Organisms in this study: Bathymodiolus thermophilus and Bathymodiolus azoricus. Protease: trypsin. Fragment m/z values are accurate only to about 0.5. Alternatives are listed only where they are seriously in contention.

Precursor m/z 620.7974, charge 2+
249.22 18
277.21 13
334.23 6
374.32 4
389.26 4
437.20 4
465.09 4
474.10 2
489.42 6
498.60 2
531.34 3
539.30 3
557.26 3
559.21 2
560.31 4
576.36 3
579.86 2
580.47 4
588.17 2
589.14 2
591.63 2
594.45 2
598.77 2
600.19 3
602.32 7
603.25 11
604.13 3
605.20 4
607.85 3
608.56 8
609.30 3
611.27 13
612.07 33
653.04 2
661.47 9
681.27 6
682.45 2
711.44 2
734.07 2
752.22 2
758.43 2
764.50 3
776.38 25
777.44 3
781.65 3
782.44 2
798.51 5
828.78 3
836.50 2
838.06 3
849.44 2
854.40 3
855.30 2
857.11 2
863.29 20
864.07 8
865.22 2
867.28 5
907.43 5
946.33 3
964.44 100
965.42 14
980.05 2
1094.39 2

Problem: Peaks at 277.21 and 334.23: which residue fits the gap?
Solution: They sit 57.02 apart, and that matches glycine (G) (residue mass 57.02).

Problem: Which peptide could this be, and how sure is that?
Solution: YLGMDTADLNK (0.99)

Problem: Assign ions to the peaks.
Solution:
  249.22 a2
  277.21 b2
  334.23 b3
  374.32 y3
  437.20 a4
  489.42 y4
  539.30 y10^2
  560.31 y5
  612.07 precursor-H2O^2
  661.47 y6
  681.27 b6
  682.45 b6+i
  758.43 y7-H2O
  776.38 y7
  777.44 y7+i
  849.44 b8-H2O
  867.28 b8
  907.43 y8
  964.44 y9
  965.42 y9+i

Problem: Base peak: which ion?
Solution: m/z 964.44 corresponds to y9, i.e. the last 9 residues (GMDTADLNK), charge 1+.

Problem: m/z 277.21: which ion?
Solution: The peak at m/z 277.21 is b2: the first 2 residues (YL), charge 1+.

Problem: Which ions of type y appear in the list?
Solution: y3, y4, y5, y6, y7, y8, y9 and y10.

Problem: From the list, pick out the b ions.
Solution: b2, b3, b6 and b8.